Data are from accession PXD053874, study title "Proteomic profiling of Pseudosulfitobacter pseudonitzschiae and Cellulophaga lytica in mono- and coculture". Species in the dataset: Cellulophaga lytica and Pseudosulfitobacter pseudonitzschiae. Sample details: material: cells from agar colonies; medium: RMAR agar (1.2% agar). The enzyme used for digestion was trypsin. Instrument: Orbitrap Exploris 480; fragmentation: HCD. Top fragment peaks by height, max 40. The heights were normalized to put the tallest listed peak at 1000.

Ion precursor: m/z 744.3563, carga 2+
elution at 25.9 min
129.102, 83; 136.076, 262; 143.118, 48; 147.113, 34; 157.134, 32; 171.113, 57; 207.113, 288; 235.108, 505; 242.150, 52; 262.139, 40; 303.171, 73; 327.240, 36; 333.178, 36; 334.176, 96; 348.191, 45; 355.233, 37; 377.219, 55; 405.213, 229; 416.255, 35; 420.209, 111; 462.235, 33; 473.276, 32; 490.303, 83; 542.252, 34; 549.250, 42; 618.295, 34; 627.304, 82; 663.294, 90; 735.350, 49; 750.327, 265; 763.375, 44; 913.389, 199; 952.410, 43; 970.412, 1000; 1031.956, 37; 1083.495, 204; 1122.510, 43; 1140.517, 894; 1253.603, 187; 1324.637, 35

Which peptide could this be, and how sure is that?
YAIGLGYSNESADK
Confidence: very strong, 99%
Alternative assignments: none in contention

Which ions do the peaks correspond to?
| m/z | ion |
|---|---|
| 129.102 | y_1-H2O |
| 136.076 | imm(Y) |
| 143.118 | int IG-CO |
| 147.113 | y_1 |
| 171.113 | int IG |
| 207.113 | a_2 |
| 235.108 | b_2 |
| 242.150 | int AIG |
| 262.139 | y_2 |
| 333.178 | y_3 |
| 334.176 | int LGY |
| 348.191 | b_3 |
| 355.233 | int AIGL |
| 377.219 | a_4 |
| 405.213 | b_4 |
| 420.209 | y_4 |
| 542.252 | y_10²⁺ |
| 549.250 | y_5 |
| 618.295 | y_12-H2O²⁺ |
| 627.304 | y_12²⁺ |
| 663.294 | y_6 |
| 735.350 | precursor-H2O²⁺ |
| 750.327 | y_7 |
| 913.389 | y_8 |
| 970.412 | y_9 |
| 1083.495 | y_10 |
| 1122.510 | y_11-H2O |
| 1140.517 | y_11 |
| 1253.603 | y_12 |
| 1324.637 | y_13 |

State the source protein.
Co-chaperone DjlA N-terminal domain-containing protein (Celly_1748, F0RBF0, Cellulophaga lytica), residues 103 to 116.

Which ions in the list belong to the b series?
b2, b3 and b4.

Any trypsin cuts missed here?
No missed sites.

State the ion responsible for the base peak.
The peak at m/z 970.412 comes from y_9, that is, the last 9 residues (GYSNESADK), charge 1+.